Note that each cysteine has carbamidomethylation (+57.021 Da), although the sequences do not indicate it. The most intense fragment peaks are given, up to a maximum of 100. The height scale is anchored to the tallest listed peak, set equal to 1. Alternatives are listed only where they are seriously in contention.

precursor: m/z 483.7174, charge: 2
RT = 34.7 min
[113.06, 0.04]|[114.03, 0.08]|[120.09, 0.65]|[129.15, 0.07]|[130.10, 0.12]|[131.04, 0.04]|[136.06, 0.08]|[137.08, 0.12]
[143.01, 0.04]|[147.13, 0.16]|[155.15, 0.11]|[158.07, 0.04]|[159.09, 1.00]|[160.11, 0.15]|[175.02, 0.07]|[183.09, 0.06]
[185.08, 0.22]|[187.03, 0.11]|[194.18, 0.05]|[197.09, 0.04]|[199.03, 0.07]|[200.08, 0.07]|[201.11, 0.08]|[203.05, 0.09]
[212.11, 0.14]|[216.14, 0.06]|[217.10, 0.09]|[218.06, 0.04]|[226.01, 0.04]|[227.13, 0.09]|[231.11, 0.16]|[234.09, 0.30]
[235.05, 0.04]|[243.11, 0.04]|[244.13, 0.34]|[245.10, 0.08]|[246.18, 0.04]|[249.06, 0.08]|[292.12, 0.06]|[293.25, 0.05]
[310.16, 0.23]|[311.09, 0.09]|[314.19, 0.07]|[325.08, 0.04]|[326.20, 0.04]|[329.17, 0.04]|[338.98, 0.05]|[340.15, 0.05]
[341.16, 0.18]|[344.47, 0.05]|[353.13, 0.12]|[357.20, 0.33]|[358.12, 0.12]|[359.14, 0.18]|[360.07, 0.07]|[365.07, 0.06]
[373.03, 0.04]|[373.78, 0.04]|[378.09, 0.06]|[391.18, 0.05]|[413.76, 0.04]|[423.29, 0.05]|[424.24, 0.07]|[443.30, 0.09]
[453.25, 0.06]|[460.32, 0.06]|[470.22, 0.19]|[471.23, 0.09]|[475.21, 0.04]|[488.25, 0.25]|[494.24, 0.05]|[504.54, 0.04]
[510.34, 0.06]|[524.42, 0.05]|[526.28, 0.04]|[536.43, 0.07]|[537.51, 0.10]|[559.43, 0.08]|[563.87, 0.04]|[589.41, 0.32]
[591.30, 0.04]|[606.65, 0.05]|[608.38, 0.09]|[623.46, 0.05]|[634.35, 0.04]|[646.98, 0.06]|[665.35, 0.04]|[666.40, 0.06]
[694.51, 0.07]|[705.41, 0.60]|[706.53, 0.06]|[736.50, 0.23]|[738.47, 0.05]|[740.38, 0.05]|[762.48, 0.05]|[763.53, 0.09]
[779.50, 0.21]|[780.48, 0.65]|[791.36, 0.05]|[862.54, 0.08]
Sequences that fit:
* DDFTEFGK[Label:13C(6)15N(2)], 0.99
PTMs: a heavy SILAC label on K8
Calculated monoisotopic mass: 965.4222 Da
Precursor mass error: -2.0 ppm
Explained intensity: 25%
Cleavages seen: 6 of 7
From protein: Eukaryotic translation initiation factor 3 subunit J (EIF3J, O75822)
Position in protein: 154-161
Taxon: Homo sapiens
Precursor neutral mass: 965.420 Da
Matched peaks: 120.09 [imm(F)], 137.08 [y1-H2O], 155.15 [y1], 194.18 [y2-H2O], 203.05 [a2], 212.11 [y2], 231.11 [b2], 341.16 [y3-H2O], 359.14 [y3], 378.09 [b3], 470.22 [y4-H2O], 488.25 [y4], 589.41 [y5], 608.38 [b5], 736.50 [y6]

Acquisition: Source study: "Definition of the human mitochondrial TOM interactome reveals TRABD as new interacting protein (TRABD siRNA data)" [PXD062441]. Sample species: Homo sapiens. Sample details: strain: HEK293 Flp-In T-REx; material: whole cell lysate; medium: SILAC DMEM high glucose with 10% dialyzed FBS; time: 72 h after siRNA transfection; silac mix: TRABD siRNA versus non-targeting siRNA. Digested with trypsin. Fragmentation by HCD; spectra measured on Orbitrap Ascend. Expect fragment mass errors of up to 0.5 m/z.